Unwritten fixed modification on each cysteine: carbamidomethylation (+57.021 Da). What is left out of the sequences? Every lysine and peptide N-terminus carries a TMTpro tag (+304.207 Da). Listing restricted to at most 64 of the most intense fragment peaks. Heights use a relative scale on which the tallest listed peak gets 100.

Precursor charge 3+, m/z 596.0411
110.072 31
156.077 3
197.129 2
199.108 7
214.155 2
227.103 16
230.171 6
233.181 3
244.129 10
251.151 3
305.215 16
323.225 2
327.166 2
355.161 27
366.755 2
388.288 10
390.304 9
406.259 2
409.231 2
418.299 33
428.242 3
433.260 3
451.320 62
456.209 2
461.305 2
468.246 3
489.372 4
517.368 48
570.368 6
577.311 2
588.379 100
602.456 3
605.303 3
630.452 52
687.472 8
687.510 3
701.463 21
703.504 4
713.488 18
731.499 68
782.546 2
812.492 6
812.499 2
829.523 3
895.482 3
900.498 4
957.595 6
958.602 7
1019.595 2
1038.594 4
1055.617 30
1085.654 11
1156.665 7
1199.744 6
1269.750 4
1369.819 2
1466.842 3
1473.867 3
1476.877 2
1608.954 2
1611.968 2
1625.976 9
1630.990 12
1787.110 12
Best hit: LVLTPEQLHK [very strong]
Modifications: only the fixed ones | Chemical formula: C70[13C]14H142N16[15N]4O21 | Calculated mass: 1785.1010 Da | Mass error: +0.3 ppm | Cleavages seen: 8 of 9 | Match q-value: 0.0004 | Protein: Dynactin subunit 1 (DCTN1, A0A9F5JBJ0) | Protein's organism: Python bivittatus | Neutral mass: 1785.101 Da
Fragment annotation: immonium H = 110.072 | internal TP = 199.108 | internal PE = 227.103 | internal LH = 251.151 | intact tag = 305.215 | internal PEQ = 355.161 | a1 = 390.304 | b1 = 418.299 | y1 = 451.320 | internal TPEQ = 456.209 | internal PEQL = 468.246 | a2 = 489.372 | b2 = 517.368 | y2-H2O = 570.368 | y2 = 588.379 | a3 = 602.456 | internal PEQLH = 605.303 | b3 = 630.452 | y3 = 701.463 | a4 = 703.504 | b4-H2O = 713.488 | b4 = 731.499 | y4-NH3 = 812.492 | y4 = 829.523 | b6 = 957.595 | y6-NH3 = 1038.594 | y6 = 1055.617 | b7 = 1085.654 | y7 = 1156.665 | y8 = 1269.750

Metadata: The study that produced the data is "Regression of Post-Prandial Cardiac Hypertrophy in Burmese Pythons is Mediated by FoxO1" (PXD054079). Sample source (organism): Python bivittatus. Sample conditions: material: heart ventricle tissue; mixed: pooled feeding timepoints (TMT multiplex). Proteins were cut into peptides with trypsin. The instrument used was Q Exactive HF-X. These are deconvoluted peaks, so an ion of higher charge, the precursor included, can appear at its 1+ m/z.